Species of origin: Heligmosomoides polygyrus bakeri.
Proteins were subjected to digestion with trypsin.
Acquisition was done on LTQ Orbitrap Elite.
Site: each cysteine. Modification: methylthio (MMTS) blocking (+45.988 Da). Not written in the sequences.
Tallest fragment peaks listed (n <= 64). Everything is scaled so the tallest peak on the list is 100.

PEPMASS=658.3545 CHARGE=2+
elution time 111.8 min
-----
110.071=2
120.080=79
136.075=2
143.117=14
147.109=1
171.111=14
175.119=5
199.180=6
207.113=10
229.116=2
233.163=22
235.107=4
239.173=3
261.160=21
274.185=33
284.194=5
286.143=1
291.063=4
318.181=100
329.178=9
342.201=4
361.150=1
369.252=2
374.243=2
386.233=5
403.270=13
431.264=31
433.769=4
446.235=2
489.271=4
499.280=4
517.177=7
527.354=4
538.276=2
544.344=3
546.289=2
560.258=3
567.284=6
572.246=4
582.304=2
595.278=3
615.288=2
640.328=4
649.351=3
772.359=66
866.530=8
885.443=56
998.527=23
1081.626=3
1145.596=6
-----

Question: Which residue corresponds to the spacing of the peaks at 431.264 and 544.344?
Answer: The peaks are 113.080 apart, matching leucine or isoleucine (L/I) with residue mass 113.084.

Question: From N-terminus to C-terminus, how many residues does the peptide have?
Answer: A total of 12 residues.

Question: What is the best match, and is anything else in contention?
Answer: GLFLIDPNGDVR (secure)

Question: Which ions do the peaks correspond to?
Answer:
- imm F, 120.080
- a2, 143.117
- b2, 171.111
- y1, 175.119
- int ID, 229.116
- int LF-CO, 233.163
- int LF, 261.160
- y2, 274.185
- b3, 318.181
- int LID, 342.201
- int LFL, 374.243
- a4, 403.270
- b4, 431.264
- y4, 446.235
- int FLID, 489.271
- b5, 544.344
- parent-H2O++, 649.351
- y7, 772.359
- y8, 885.443
- y9, 998.527
- y10, 1145.596

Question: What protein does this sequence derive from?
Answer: thioredoxin-dependent peroxiredoxin (HPBE_LOCUS10208, A0A183FQZ8), residues 156 to 167 (not unique: other genes encoding it, 1).

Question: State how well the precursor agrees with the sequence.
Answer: Since the calculated m/z is 658.3539, the error works out to +0.9 ppm.

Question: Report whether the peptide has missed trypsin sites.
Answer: Missed cleavages: none.